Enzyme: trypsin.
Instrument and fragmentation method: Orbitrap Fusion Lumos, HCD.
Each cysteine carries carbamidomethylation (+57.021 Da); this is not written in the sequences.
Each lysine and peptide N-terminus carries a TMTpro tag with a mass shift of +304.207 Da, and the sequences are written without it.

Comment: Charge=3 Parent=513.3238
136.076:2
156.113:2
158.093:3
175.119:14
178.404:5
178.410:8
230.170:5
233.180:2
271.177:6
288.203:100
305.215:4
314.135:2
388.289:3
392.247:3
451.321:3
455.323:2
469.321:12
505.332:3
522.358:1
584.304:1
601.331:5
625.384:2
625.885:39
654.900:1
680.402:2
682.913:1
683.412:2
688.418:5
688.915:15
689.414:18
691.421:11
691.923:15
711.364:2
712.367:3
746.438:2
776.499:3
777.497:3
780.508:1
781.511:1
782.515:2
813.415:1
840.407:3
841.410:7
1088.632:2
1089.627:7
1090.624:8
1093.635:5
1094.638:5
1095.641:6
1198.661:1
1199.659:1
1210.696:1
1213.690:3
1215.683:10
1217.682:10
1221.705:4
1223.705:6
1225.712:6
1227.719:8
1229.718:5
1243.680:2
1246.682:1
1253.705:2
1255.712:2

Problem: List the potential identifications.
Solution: SLKPTDLR
Assignment confidence: secure
Alternatives: none

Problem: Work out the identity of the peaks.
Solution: 288.203 [y2]; 625.885 [b6 2+]; 175.119 [y1]; 469.321 [b3 2+]; 271.177 [y2-NH3]; 601.331 [y5]; 305.215 [cleaved tag]; 392.247 [b1]; 158.093 [y1-NH3]; 505.332 [b2]; 314.135 [internal-PTD]; 746.438 [internal-KPTD]; 584.304 [y5-NH3]

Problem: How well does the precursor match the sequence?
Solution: With a calculated m/z of 513.3234, the error comes to +0.7 ppm.

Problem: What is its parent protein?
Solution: IQCJ-SCHIP1 readthrough transcript protein (IQCJ-SCHIP1, B3KU38), residues 489 to 496 (other genes whose proteins hold it: 1).

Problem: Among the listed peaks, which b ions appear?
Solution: b1, b2, b3 and b6.